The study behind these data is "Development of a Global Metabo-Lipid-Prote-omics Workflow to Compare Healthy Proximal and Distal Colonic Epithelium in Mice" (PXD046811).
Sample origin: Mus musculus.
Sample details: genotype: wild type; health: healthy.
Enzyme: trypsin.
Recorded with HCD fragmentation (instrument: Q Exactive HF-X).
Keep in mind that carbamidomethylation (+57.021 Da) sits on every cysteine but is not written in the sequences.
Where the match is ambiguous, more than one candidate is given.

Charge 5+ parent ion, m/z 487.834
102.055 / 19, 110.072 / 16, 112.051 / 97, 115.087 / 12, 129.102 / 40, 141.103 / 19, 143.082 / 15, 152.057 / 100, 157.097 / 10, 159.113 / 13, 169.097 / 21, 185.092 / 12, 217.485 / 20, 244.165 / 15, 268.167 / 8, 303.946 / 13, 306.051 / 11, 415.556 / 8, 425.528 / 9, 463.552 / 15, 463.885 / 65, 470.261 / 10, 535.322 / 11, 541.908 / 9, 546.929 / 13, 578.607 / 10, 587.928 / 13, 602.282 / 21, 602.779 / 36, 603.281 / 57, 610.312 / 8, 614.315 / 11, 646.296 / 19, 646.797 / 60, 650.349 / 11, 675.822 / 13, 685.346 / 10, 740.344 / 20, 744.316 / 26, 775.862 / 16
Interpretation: KKNQEAGHEAAGEEAAEASGPPEK
Conf.: fairly high
PTMs: none; Calculated monoisotopic mass: 2434.1361 Da; Bonds covered: 9 of 23; From protein: Cell growth-regulating nucleolar protein (Lyar, Q08288); Residues: 221-244; Residues the ladder does not order: N3-Q4, A6-E13, A16-E17, S19-G20, P21-K24
Identified fragments: y4 (470.26), y6 (614.32), y7 (685.35), y19(3+) (603.28), y20(3+) (646.30), b2(2+) (129.10), b13(2+) (675.82), b14(2+) (740.34), b15(2+) (775.86), b12-NH3(2+) (602.78), imm E (102.06), imm H (110.07)